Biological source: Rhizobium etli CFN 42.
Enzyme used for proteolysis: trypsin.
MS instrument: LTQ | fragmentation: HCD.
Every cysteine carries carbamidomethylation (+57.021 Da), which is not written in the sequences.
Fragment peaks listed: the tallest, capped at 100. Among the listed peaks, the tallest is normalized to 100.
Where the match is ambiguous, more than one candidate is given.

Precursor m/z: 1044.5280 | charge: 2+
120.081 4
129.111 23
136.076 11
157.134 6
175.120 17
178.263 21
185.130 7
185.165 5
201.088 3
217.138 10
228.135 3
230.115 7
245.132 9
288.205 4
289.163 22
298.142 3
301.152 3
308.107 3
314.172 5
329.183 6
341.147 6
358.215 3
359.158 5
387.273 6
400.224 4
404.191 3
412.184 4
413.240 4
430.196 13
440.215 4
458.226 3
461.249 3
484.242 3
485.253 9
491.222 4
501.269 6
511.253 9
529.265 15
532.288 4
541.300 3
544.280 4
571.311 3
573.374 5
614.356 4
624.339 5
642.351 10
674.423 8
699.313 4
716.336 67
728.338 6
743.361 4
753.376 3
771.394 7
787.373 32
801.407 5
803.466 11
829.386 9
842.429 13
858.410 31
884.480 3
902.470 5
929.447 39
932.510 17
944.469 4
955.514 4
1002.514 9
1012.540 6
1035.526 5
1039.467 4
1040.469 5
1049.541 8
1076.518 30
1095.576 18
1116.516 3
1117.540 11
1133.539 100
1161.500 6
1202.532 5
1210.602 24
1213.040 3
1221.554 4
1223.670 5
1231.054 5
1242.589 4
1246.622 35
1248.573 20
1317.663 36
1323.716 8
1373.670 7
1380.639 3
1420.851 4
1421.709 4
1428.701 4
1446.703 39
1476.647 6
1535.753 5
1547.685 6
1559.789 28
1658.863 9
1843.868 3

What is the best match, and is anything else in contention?
AETGAVIEALGFAAAPQSDGGR
Chance of being right: 99%

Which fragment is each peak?
1133.54: y12, 716.34: y7, 929.45: y10, 1446.70: y15, 1317.66: y14, 1246.62: y13, 787.37: y8, 858.41: y9, 1076.52: y11, 1559.79: y16, 289.16: y3, 175.12: y1, 529.27: b6, 430.20: b5, 842.43: b9, 642.35: b7, 511.25: b6-H2O, 1658.86: y17, 771.39: b8, 185.13: int AL, 230.12: int TGA, 329.18: int TGAV, 501.27: a6, 341.15: b4-H2O, 1012.54: b11, 157.13: int AL-CO, 624.34: b7-H2O, 1035.53: prec-H2O^2, 314.17: int IEA, 359.16: b4, 120.08: Imm-F, 412.18: b5-H2O, 699.31: y7-NH3, 1428.70: y15-H2O, 491.22: y5, 955.51: b10, 413.24: int AVIE, 614.36: a7, 228.14: int GAV, 404.19: y4, 1116.52: y12-NH3, 753.38: b8-H2O, 201.09: b2

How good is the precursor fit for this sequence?
Theoretical m/z 1044.5214; mass error +6.3 ppm.

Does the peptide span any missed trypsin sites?
Zero missed sites.

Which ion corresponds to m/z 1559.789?
Ion: y16. m/z: 1559.789. Corresponds to the last 16 residues (IEALGFAAAPQSDGGR), charge 1+.